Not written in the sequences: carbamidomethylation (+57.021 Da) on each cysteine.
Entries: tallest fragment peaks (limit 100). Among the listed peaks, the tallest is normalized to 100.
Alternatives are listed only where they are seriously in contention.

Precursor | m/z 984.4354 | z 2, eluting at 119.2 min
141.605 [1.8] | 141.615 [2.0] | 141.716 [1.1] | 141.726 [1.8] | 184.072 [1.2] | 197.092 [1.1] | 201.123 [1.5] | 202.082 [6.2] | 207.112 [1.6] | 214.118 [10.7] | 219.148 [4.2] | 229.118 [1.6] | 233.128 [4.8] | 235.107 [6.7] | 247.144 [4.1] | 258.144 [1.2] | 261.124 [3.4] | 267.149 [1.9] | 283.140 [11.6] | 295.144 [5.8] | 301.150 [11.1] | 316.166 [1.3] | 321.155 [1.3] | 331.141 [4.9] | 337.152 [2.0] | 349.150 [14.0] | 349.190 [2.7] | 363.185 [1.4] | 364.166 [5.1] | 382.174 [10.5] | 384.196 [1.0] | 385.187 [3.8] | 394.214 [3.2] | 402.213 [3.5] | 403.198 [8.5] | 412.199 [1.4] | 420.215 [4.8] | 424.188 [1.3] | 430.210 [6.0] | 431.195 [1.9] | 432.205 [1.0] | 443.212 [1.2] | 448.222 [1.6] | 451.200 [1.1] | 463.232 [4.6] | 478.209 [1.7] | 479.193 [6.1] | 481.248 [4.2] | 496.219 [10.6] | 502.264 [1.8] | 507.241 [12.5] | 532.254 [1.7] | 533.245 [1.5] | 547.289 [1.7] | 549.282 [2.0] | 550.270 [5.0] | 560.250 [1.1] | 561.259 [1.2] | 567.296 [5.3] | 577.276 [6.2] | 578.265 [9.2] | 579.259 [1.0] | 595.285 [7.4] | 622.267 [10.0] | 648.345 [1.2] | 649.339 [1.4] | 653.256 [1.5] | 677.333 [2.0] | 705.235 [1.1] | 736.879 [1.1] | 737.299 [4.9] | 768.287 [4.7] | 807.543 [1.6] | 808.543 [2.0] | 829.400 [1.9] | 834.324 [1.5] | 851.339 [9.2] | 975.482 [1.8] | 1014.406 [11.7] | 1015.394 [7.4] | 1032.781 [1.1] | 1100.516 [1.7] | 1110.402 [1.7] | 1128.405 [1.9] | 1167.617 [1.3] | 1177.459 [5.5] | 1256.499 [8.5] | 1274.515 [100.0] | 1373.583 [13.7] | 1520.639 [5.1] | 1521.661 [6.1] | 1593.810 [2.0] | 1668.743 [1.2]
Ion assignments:
int. NS-H2O 184.072
b_2-NH3 197.092
int. NS 202.082
int. SF-CO 207.112
b_2 214.118
int. FV-CO 219.148
int. PY-CO 233.128
int. SF 235.107
int. FV 247.144
y_2-H2O 258.144
int. PY 261.124
int. FF-CO 267.149
b_3-H2O 283.140
int. FF 295.144
b_3 301.150
int. NSF-H2O 331.141
int. NSF 349.150
y_3 363.185
int. SFF-H2O 364.166
int. SFF 382.174
int. FFV 394.214
y_4 420.215
int. PYY 424.188
b_4-H2O 430.210
b_4-NH3 431.195
b_4 448.222
int. SFFV 481.248
int. NSFF 496.219
y_5 507.241
a_5 567.296
b_5-H2O 577.276
b_5-NH3 578.265
b_5 595.285
y_6 622.267
int. PYYND 653.256
b_6-NH3 677.333
y_7 737.299
int. PYYNDD 768.287
y_8-NH3 834.324
y_8 851.339
y_9 1014.406
b_9-NH3 1100.516
y_10 1177.459
y_11-H2O 1256.499
y_11 1274.515
y_12 1373.583
y_13 1520.639
Peptide call: VNSFFVPYYNDDSGSEK, 99%
PTMs: none | Elemental formula: C89H122N20O31 | Precursor error: -1.1 ppm | Bond coverage: 13 of 16 | Precursor neutral mass: 1966.856 Da

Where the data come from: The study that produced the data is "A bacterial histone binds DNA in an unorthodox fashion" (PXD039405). Conditions of this sample: organism: Bdellovibrio bacteriovorus; material: cells; extract: whole cell extract; method: Q Exactive, HCD, 120 min gradient. The proteins were cleaved with trypsin. Fragmentation technique: HCD.